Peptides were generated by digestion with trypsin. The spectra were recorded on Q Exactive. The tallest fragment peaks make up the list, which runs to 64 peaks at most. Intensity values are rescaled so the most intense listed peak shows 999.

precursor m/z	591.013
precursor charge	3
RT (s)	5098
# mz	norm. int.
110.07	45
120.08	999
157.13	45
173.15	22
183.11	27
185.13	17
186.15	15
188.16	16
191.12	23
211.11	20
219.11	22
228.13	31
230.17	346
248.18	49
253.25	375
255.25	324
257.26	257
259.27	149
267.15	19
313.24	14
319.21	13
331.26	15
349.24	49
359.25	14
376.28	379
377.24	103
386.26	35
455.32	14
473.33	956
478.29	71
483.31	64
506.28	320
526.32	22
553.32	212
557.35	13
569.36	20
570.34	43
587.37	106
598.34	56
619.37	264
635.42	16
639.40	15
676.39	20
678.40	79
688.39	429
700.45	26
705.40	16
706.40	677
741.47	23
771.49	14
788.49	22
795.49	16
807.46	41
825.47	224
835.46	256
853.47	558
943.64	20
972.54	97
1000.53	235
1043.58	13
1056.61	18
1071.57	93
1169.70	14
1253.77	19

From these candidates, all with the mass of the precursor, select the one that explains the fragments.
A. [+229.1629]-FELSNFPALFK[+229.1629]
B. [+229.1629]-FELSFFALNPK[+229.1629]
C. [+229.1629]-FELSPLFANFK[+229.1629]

Option B: [+229.1629]-FELSFFALNPK[+229.1629]. Matching the b and y ions to the spectrum gives 5 for A, 12 for B and 5 for C.

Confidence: high
Fragment assignments: 376.28 -> y1 | 473.33 -> y2 | 587.37 -> y3 | 700.45 -> y4 | 771.49 -> y5 | 377.24 -> b1 | 506.28 -> b2 | 619.37 -> b3 | 706.40 -> b4 | 853.47 -> b5 | 1000.53 -> b6 | 1071.57 -> b7 | 359.25 -> y1-17 | 455.32 -> y2-18 | 569.36 -> y3-18 | 570.34 -> y3-17 | 688.39 -> b4-18 | 835.46 -> b5-18 | 349.24 -> a1 | 478.29 -> a2 | 678.40 -> a4 | 825.47 -> a5 | 972.54 -> a6 | 1043.58 -> a7 | 157.13 -> internal-AL-28 | 185.13 -> internal-AL | 191.12 -> internal-FA-28 | 219.11 -> internal-FA | 228.13 -> internal-LN | 120.08 -> imm F | 230.17 -> tag ion